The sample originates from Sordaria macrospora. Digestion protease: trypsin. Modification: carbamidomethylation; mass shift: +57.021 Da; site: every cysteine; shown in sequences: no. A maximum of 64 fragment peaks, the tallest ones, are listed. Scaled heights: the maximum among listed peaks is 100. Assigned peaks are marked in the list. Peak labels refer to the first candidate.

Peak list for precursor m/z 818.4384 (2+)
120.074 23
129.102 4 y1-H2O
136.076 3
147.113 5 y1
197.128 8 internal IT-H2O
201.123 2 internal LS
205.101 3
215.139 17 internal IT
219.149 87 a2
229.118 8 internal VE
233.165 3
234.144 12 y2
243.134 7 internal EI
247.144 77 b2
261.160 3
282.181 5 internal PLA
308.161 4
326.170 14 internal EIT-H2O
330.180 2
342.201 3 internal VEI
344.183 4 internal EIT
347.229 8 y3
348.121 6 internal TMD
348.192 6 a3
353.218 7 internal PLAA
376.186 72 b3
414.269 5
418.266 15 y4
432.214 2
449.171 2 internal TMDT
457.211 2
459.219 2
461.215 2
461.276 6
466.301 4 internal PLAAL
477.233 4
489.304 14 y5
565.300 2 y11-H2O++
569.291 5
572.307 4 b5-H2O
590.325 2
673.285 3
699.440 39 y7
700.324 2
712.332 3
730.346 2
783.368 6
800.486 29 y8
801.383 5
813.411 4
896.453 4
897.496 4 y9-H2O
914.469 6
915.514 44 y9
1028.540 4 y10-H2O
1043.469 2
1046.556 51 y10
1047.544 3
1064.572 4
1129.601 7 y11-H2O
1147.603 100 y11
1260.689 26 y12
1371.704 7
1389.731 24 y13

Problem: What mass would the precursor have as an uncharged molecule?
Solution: Taking the proton mass 1.00728 off the m/z and then multiplying by 2 gives 1634.862 Da.

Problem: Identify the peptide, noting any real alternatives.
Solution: FVEITMDTPLAALSK
Confidence in the match: confident, 99%

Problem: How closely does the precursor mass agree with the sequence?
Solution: Compared with the calculated m/z (818.4367), the error amounts to +2.0 ppm.

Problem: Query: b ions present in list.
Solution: b2 and b3.